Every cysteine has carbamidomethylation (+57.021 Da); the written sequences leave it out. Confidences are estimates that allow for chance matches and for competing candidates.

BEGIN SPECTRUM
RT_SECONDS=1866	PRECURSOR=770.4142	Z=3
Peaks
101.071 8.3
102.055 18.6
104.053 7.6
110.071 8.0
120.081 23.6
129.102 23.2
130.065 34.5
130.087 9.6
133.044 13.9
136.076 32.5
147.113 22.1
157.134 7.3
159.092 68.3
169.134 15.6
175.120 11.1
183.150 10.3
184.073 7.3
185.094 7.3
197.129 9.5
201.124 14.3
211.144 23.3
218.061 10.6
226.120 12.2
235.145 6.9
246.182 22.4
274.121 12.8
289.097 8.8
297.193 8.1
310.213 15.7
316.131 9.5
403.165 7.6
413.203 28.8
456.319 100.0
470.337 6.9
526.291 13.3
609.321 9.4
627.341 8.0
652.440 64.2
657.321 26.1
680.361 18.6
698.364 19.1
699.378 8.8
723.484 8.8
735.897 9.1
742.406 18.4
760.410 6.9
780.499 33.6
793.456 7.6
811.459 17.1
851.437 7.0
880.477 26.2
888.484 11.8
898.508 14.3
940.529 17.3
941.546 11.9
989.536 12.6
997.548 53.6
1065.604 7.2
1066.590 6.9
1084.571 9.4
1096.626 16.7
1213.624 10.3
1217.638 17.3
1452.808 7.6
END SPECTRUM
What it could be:
#1 PSLDLTALSWEVGCGAPVPLVK 99%
Mods: only the fixed ones
Monoisotopic mass: 2308.2137 Da
Bonds covered: 16 of 21
Measured neutral mass: 2308.221 Da
Residues whose order the peaks leave open: P1-S2, L3-D4, S9-W10, P17-V18, P19-L20
Ions assigned:
456.319  y4
159.092  W immonium
652.440  y6
997.548  y10
780.499  y8
413.203  b4
880.477  b9-18
211.144  internal PL
129.102  y1-18
246.182  y2
147.113  y1
698.364  b7
102.055  E immonium
680.361  b7-18
940.529  y9
811.459  b8
1096.626  y11
310.213  internal VPL
169.134  internal PV-28
201.124  internal SL
133.044  C(cam) immonium
526.291  b5
274.121  internal SW
226.120  internal GAP
218.061  internal GC
183.150  internal PL-28
1213.624  b11
130.087  y1-17
197.129  internal PV
316.131  internal WE
1084.571  b10
609.321  b6-18
289.097  internal CGA
723.484  y7
627.341  b6
403.165  internal SWE
793.456  b8-18
185.094  b2

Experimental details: Protease: trypsin. Analysis was carried out on Orbitrap Exploris 480.